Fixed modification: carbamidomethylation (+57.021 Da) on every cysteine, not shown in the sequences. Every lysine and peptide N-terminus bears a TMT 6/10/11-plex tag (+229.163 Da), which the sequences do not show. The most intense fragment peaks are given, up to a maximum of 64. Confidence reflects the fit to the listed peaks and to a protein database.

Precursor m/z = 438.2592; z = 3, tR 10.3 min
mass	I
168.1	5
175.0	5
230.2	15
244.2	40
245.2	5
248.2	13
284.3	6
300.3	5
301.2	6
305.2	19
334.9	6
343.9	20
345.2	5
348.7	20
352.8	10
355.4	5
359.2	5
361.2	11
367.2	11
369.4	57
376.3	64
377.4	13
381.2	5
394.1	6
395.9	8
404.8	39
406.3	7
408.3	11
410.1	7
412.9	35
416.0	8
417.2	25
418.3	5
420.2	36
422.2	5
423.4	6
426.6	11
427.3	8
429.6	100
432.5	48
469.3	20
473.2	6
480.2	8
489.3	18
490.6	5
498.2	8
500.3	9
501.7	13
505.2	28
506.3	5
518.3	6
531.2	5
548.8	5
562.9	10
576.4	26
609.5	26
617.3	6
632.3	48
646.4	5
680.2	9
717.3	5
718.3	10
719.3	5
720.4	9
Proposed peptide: LHEAQEK
Posterior probability: 0.60
Also possible: AHEEQLK [0.10]; another sequence or form [0.30]
Peak annotations, taking the likeliest candidate:
376.3 → y1
432.5 → precursor-H2O³⁺
404.8 → b5²⁺
505.2 → y2
609.5 → b3
417.2 → y5²⁺
469.3 → b6²⁺
305.2 → b3²⁺
377.4 → y1 iso1
352.8 → y4²⁺
395.9 → b5-H2O²⁺
480.2 → b2
506.3 → y2 iso1

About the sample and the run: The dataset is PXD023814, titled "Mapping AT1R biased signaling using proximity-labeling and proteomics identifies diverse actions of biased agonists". Source organism: Homo sapiens. Experimental condition: material: cells (streptavidin-enriched proximity-labeled proteins); genotype: doxycycline-inducible AT1R-APEX overexpression; extract: biotin-streptavidin enrichment; method: TMT multiplexed labeling, Orbitrap. Digest: trypsin. Peptides were fragmented with CID. Fragment m/z values are accurate only to about 0.5.